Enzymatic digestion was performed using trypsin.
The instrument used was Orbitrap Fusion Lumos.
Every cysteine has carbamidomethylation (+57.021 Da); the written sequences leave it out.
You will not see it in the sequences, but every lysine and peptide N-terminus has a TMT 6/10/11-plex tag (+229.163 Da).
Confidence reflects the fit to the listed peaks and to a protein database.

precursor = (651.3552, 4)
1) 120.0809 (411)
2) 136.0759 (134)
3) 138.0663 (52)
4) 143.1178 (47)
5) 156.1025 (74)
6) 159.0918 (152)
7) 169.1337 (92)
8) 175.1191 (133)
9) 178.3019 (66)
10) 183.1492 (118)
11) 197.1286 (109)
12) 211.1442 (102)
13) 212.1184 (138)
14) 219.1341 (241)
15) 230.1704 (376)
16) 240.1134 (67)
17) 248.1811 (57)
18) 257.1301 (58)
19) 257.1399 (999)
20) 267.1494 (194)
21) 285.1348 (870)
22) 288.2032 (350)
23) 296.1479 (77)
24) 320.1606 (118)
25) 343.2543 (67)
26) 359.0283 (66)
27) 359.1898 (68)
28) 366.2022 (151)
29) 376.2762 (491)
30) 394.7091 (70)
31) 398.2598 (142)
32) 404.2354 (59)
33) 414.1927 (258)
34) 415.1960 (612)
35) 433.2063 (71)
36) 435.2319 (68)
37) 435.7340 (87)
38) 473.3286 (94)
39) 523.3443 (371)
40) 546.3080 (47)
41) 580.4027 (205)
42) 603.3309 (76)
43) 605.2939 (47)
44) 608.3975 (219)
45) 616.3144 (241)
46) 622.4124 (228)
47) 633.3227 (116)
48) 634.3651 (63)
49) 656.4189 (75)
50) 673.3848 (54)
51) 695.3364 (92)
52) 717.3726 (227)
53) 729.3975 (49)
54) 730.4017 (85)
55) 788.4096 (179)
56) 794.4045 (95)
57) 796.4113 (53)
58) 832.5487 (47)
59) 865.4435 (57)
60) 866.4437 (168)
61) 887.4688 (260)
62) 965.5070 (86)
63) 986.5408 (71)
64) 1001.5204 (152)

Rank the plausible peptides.
#1 TSQGNAVNPVWEEEPIVFK - 0.99

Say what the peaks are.
y1 at 376.2762, y2 at 523.3443, y3 at 622.4124, y5 at 832.5487, b3 at 546.3080, b4 at 603.3309, b5 at 717.3726, b6 at 788.4096, b8 at 1001.5204, int VWE at 415.1960, imm(F) at 120.0809, imm(W) at 159.0918, tag ion at 230.1704
Probably mixed in: SSPDLTGVVAVYEDLR [z=3] - y1 at 175.1191, y2 at 288.2032, b2 at 404.2354, b4 at 616.3144, y5 at 695.3364, b5 at 729.3975, y6 at 794.4045, y7 at 865.4435, b7 at 887.4688, b8 at 986.5408